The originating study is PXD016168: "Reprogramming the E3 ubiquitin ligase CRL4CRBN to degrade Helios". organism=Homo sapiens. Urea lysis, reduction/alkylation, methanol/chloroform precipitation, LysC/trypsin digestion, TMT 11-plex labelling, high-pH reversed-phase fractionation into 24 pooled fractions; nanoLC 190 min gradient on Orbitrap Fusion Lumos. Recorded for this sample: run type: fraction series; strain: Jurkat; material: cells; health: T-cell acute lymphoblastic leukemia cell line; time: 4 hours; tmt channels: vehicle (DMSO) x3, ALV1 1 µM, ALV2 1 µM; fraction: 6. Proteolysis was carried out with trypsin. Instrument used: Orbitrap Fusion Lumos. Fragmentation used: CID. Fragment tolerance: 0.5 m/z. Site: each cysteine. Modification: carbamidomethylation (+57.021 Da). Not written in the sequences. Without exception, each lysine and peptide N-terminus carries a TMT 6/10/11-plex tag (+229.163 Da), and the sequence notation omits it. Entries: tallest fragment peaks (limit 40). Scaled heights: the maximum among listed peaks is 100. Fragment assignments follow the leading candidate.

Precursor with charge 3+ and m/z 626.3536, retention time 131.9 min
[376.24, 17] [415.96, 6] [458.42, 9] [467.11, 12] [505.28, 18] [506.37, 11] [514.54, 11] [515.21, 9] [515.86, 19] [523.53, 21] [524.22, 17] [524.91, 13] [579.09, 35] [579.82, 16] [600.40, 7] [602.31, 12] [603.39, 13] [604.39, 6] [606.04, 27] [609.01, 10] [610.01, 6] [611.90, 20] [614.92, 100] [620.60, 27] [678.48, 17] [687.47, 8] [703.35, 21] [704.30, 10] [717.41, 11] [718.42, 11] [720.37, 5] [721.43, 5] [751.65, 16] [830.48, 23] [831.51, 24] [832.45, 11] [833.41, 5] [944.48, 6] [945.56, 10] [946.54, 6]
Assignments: 376.24 [y1 +K], 505.28 [y2 +E], 602.31 [y3 +N(-nh3)], 703.35 [y4 +T], 467.11 [y6(2+) +TE], 524.22 [y7(2+) +N], 603.39 [b3 +LFI], 717.41 [b5 +GG], 830.48 [b6 +L], 415.96 [b6(2+)], 944.48 [b7 +N], 523.53 [b8(2+) +T], 751.65 [b12(2+)], 600.40 [y9-H2O(2+)], 579.09 [b9-H2O(2+)], 620.60 [precursor-H2O(3+)], 604.39 [b3+i], 704.30 [y4+i]
Matches:
1) LFIGGLNTETN(-nh3)EK, 65%
2) LFIGGLN(-nh3)TETNEK, 5%
Localization is not certain.